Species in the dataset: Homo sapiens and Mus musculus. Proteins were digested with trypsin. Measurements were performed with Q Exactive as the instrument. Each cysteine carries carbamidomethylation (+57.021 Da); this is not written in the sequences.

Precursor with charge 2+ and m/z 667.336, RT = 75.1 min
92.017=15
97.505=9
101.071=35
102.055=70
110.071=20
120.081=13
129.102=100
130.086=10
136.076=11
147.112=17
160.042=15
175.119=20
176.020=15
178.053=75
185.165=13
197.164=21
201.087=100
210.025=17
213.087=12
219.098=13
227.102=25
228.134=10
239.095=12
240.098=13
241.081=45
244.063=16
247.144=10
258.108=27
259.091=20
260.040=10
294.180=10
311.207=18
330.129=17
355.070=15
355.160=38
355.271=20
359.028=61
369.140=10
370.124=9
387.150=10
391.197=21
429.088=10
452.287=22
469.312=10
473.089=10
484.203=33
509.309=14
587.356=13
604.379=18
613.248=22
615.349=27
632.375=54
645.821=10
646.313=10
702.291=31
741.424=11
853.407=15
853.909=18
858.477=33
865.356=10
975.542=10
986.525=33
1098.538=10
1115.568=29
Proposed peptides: {"KILNYPEQEEA": "99%"}
Modified residues: none
Intensity explained: 46%
Bond coverage: 6 of 10
Explained peaks:
92.017=15 "?"
97.505=9 "?"
101.071=35 "immonium Q"
102.055=70 "immonium E"
110.071=20 "?"
120.081=13 "?"
129.102=100 "?"
130.086=10 "?"
136.076=11 "immonium Y"
147.112=17 "?"
160.042=15 "?"
175.119=20 "?"
176.020=15 "?"
178.053=75 "?"
185.165=13 "?"
197.164=21 "?"
201.087=100 "y2-18"
210.025=17 "?"
213.087=12 "?"
219.098=13 "y2"
227.102=25 "?"
228.134=10 "?"
239.095=12 "?"
240.098=13 "?"
241.081=45 "?"
244.063=16 "?"
247.144=10 "?"
258.108=27 "?"
259.091=20 "?"
260.040=10 "?"
294.180=10 "?"
311.207=18 "?"
330.129=17 "y3-18"
355.070=15 "?"
355.160=38 "PEQ internal"
355.271=20 "b3"
359.028=61 "?"
369.140=10 "EQE-18 internal"
370.124=9 "?"
387.150=10 "EQE internal"
391.197=21 "LNY internal"
429.088=10 "?"
452.287=22 "b4-17"
469.312=10 "b4"
473.089=10 "?"
484.203=33 "PEQE internal"
509.309=14 "?"
587.356=13 "?"
604.379=18 "a5"
613.248=22 "PEQEE internal"
615.349=27 "b5-17"
632.375=54 "b5"
645.821=10 "?"
646.313=10 "?"
702.291=31 "y6"
741.424=11 "?"
853.407=15 "?"
853.909=18 "?"
858.477=33 "b7"
865.356=10 "y7"
975.542=10 "?"
986.525=33 "b8"
1098.538=10 "b9-17"
1115.568=29 "b9"